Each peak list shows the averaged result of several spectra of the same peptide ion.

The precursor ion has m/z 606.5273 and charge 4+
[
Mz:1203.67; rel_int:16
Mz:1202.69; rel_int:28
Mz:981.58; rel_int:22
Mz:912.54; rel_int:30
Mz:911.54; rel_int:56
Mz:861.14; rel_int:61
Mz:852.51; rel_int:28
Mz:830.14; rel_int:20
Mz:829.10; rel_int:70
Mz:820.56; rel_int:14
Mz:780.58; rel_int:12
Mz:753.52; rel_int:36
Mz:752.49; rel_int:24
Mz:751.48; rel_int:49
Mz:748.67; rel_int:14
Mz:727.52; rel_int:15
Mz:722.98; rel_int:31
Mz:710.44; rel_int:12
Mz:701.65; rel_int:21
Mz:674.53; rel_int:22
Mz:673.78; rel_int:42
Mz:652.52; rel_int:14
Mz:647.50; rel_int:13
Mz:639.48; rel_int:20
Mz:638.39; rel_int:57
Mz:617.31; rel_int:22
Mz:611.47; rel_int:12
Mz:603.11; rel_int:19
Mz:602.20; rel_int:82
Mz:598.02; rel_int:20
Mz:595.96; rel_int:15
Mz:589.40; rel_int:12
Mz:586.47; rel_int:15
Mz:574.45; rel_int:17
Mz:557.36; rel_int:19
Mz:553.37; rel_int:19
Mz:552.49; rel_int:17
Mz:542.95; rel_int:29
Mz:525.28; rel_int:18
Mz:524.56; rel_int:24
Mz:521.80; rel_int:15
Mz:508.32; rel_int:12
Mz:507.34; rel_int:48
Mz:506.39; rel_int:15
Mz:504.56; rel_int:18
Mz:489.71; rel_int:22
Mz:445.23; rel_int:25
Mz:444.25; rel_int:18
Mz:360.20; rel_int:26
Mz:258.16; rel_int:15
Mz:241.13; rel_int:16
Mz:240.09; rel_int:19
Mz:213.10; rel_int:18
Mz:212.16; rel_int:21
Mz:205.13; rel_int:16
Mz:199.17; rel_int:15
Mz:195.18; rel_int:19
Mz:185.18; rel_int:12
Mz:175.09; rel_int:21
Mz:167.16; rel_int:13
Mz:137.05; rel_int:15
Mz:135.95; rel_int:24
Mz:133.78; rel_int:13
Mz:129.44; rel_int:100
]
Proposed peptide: QEFGLKPM(+15.99)NC(+57.02)PGHC(+57.02)LMFANR (secure)
Mods: oxidation on M8, carbamidomethylation on C10 and carbamidomethylation on C14
Formula: C103H159N31O29S4
Order not fixed by the main ion series: Q1-E2, P7-C10, G12-H13, A18-N19
Peak assignments: y1 (175.09), b2-18 (240.09), b2 (258.16), y3 (360.20), b4-18 (444.25), b4-17 (445.23), y4 (507.34), y4 iso1 (508.32), y9(2+) (553.37), b5-18 (557.36), b10(2+) (611.47), y15(3+) (617.31), y5 (638.39), y5 iso1 (639.48), y17(3+) (673.78), y18(3+) (722.98), y6 (751.48), y6 iso1 (752.49), y14(2+) (861.14), y7 (911.54), y7 iso1 (912.54), y16(2+) (981.58), y10 (1202.69), y10 iso1 (1203.67)

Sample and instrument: Sample origin: Zea mays. MS2 fragmentation method: HCD. The fragment scans are low resolution (about ±0.5 m/z).